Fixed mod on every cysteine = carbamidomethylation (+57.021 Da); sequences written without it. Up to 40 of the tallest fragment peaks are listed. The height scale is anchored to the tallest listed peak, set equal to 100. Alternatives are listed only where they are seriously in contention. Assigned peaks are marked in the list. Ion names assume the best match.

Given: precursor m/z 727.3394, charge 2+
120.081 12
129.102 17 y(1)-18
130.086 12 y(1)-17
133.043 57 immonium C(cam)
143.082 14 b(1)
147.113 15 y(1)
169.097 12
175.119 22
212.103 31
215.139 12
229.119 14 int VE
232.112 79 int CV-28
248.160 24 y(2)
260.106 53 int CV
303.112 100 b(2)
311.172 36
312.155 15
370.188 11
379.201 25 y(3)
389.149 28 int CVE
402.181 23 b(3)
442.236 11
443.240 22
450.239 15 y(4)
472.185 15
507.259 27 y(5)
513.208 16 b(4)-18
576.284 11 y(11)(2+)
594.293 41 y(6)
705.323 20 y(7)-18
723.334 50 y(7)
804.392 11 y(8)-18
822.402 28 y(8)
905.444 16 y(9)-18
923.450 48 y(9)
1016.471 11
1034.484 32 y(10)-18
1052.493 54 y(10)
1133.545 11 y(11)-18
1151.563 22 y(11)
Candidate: (carb)-VCVETVESGAMTK, high
Modified residues: carbamylation on the N-terminus | Formula: C58H100N16O23S2 | Calculated monoisotopic mass: 1452.6589 Da | Precursor mass error: +3.7 ppm | Intensity explained: 80% | Backbone bonds with an ion: 12 of 12 | Protein: Isocitrate dehydrogenase [NADP], mitochondrial (IDH2, P48735) | Organism: Homo sapiens | Order not fixed by the main ion series: none

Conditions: Sampled organism(s): Homo sapiens. Sample details: clinical group: histologically normal; time: adult; material: monocytes; extract: basic reversed-phase peptide fractionation; method: basic reversed-phase fractionation, LTQ Orbitrap Elite; fraction: 25. Digested with trypsin. Tandem mass spectra were obtained by HCD.